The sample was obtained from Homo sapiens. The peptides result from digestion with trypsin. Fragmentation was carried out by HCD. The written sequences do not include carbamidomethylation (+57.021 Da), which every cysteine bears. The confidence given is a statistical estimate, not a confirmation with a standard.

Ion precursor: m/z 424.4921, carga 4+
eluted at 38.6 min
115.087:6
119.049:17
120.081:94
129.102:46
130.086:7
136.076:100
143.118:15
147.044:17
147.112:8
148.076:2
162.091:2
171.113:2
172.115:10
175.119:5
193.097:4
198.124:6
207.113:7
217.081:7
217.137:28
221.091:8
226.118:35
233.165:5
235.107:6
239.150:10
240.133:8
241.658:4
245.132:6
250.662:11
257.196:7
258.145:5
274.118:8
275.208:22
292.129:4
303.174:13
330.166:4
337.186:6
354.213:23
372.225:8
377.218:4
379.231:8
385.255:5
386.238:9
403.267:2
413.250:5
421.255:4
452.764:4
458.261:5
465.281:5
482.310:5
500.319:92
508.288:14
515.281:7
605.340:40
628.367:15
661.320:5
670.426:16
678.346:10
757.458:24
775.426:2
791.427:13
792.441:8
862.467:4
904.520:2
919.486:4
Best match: YGLKSELFSGLPQKK (99%)
Calculated mass: 1693.9403 Da
Intensity explained: 72%
Bonds covered: 9 of 14
Measured neutral mass: 1693.939 Da
Identified fragments:
115.087:6 (unassigned)
119.049:17 (unassigned)
120.081:94 (immonium F)
129.102:46 (y1-18)
130.086:7 (y1-17)
136.076:100 (immonium Y)
143.118:15 (internal GL-28)
147.044:17 (unassigned)
147.112:8 (y1)
148.076:2 (unassigned)
162.091:2 (unassigned)
171.113:2 (internal GL)
172.115:10 (unassigned)
175.119:5 (unassigned)
193.097:4 (a2)
198.124:6 (internal PQ-28)
207.113:7 (internal FS-28)
217.081:7 (internal SE)
217.137:28 (unassigned)
221.091:8 (b2)
226.118:35 (internal PQ)
233.165:5 (unassigned)
235.107:6 (internal FS)
239.150:10 (unassigned)
240.133:8 (internal SGL-18)
241.658:4 (unassigned)
245.132:6 (unassigned)
250.662:11 (y4^2)
257.196:7 (y2-18)
258.145:5 (internal SGL)
274.118:8 (internal FSG-18)
275.208:22 (y2)
292.129:4 (internal FSG)
303.174:13 (unassigned)
330.166:4 (internal SEL)
337.186:6 (unassigned)
354.213:23 (internal PQK)
372.225:8 (unassigned)
377.218:4 (unassigned)
379.231:8 (y7^2)
385.255:5 (y3-18)
386.238:9 (y3-17)
403.267:2 (y3)
413.250:5 (unassigned)
421.255:4 (unassigned)
452.764:4 (y8^2)
458.261:5 (internal LKSE)
465.281:5 (unassigned)
482.310:5 (y4-18)
500.319:92 (y4)
508.288:14 (unassigned)
515.281:7 (unassigned)
605.340:40 (unassigned)
628.367:15 (unassigned)
661.320:5 (b6-17)
670.426:16 (y6)
678.346:10 (b6)
757.458:24 (y7)
775.426:2 (unassigned)
791.427:13 (b7)
792.441:8 (unassigned)
862.467:4 (unassigned)
904.520:2 (y8)
919.486:4 (unassigned)